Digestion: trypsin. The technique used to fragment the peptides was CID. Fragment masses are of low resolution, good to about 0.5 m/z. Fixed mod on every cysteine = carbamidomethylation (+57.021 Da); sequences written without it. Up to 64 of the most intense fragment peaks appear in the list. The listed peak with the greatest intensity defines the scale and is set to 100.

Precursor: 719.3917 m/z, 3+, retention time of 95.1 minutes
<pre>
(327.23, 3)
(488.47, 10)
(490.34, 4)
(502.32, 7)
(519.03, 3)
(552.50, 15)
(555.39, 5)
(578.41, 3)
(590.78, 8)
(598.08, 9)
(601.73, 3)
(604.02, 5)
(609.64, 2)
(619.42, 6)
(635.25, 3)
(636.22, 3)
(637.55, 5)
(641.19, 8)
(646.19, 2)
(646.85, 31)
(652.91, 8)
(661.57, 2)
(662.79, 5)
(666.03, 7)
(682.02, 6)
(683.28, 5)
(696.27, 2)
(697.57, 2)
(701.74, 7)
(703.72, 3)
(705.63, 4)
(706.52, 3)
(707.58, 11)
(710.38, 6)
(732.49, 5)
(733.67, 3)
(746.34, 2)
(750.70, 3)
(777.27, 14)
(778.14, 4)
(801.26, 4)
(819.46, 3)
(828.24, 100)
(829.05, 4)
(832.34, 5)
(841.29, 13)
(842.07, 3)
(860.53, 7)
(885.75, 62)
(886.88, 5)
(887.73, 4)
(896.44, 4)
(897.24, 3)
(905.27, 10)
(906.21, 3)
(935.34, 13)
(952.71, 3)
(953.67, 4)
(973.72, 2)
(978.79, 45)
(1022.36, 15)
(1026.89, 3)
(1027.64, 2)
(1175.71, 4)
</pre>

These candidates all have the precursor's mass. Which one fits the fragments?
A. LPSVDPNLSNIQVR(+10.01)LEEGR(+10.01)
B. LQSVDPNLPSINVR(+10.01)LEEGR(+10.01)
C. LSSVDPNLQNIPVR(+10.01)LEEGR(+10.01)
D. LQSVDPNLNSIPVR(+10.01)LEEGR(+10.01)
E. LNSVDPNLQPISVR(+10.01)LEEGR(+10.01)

C

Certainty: very strong, 99%
Peaks accounted for:
- 488.47: y8^2
- 502.32: b5
- 552.50: y14^3
- 590.78: y15^3
- 646.85: y17-H2O^3
- 666.03: y11^2
- 828.24: y14^2
- 860.53: y7-H2O
- 885.75: y15^2
- 935.34: y16^2
- 978.79: y17^2
- 1022.36: y18^2